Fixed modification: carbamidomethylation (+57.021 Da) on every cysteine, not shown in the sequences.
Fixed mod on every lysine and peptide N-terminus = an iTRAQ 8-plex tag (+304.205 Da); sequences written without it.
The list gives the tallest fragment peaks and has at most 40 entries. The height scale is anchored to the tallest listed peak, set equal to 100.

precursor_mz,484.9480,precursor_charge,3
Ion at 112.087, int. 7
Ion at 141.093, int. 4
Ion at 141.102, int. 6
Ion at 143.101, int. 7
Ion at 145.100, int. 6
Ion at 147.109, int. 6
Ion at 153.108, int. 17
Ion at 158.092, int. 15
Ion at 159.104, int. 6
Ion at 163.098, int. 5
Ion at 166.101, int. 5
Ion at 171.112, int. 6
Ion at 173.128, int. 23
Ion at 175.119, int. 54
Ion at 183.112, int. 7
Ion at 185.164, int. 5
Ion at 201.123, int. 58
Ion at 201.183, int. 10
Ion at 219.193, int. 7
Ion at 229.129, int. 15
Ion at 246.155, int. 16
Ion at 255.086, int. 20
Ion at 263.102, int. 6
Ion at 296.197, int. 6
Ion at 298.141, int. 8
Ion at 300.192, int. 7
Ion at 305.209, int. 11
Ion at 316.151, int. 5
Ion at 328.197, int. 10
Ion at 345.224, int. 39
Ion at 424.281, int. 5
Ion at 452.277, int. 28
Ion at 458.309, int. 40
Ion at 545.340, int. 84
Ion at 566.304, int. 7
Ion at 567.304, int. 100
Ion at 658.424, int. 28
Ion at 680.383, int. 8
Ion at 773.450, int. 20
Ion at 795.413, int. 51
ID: FDLDLSLVAR
Certainty: very strong
Formula: C59[13C]7H109N16[15N]O19 | Calculated mass: 1451.8291 Da | Precursor error: -4.8 ppm | Explained intensity: 83% | Cleavages seen: 9 of 9 | Neutral mass: 1451.822 Da | Order not fixed by the main ion series: none
Peak assignments:
Ion at 112.087, int. 7 (immonium R-NH3)
Ion at 141.093, int. 4 (?)
Ion at 141.102, int. 6 (?)
Ion at 143.101, int. 7 (?)
Ion at 145.100, int. 6 (?)
Ion at 147.109, int. 6 (?)
Ion at 153.108, int. 17 (?)
Ion at 158.092, int. 15 (y1-NH3+)
Ion at 159.104, int. 6 (?)
Ion at 163.098, int. 5 (?)
Ion at 166.101, int. 5 (?)
Ion at 171.112, int. 6 (internal-VA)
Ion at 173.128, int. 23 (internal-LS-CO)
Ion at 175.119, int. 54 (y1+)
Ion at 183.112, int. 7 (internal-LS-H2O)
Ion at 185.164, int. 5 (?)
Ion at 201.123, int. 58 (internal-LS)
Ion at 201.183, int. 10 (?)
Ion at 219.193, int. 7 (?)
Ion at 229.129, int. 15 (y2-NH3+)
Ion at 246.155, int. 16 (y2+)
Ion at 255.086, int. 20 (?)
Ion at 263.102, int. 6 (?)
Ion at 296.197, int. 6 (?)
Ion at 298.141, int. 8 (internal-DLS-H2O)
Ion at 300.192, int. 7 (internal-SLV)
Ion at 305.209, int. 11 (intact tag)
Ion at 316.151, int. 5 (internal-DLS)
Ion at 328.197, int. 10 (y3-NH3+)
Ion at 345.224, int. 39 (y3+)
Ion at 424.281, int. 5 (a1+)
Ion at 452.277, int. 28 (b1+)
Ion at 458.309, int. 40 (y4+)
Ion at 545.340, int. 84 (y5+)
Ion at 566.304, int. 7 (?)
Ion at 567.304, int. 100 (b2+)
Ion at 658.424, int. 28 (y6+)
Ion at 680.383, int. 8 (?)
Ion at 773.450, int. 20 (y7+)
Ion at 795.413, int. 51 (b4+)

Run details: Sample origin: Prorocentrum donghaiense. Experimental condition: material: cells; medium: K medium in filtered seawater (30 psu); itraq mix: 19, 22, 25 and 28 °C, two biological replicates each. The proteins had been digested by trypsin. Tandem mass spectra were obtained on Q Exactive by means of HCD fragmentation.